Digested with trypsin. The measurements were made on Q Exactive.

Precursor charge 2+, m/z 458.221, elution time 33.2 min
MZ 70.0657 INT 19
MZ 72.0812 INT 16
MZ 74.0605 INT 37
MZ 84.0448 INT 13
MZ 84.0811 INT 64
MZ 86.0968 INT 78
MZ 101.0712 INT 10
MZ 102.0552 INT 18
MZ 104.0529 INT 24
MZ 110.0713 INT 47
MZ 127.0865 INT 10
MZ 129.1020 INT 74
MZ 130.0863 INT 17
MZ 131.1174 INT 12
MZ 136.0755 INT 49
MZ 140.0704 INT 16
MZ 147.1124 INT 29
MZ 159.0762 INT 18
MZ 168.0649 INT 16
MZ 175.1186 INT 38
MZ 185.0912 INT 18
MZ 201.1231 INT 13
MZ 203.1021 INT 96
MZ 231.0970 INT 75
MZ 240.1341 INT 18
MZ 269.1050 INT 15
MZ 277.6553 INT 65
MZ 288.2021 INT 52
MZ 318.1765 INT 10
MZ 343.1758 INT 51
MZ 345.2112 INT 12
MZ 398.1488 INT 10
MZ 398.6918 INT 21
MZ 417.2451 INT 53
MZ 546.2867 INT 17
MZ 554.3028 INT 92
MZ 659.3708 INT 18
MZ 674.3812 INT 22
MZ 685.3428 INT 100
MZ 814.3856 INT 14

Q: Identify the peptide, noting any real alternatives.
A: TEMHELR 99%

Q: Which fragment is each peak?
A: {"74.0605": "a1", "84.0448": "immonium E-H2O", "86.0968": "immonium L/I", "102.0552": "immonium E", "104.0529": "immonium M", "110.0713": "immonium H", "175.1186": "y1", "203.1021": "a2", "231.0970": "b2", "269.1050": "int. MH", "277.6553": "y4++", "288.2021": "y2", "343.1758": "y5++", "398.1488": "int. EMH", "398.6918": "y6-H2O++", "417.2451": "y3", "554.3028": "y4", "685.3428": "y5", "814.3856": "y6"}

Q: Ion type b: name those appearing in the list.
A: b2.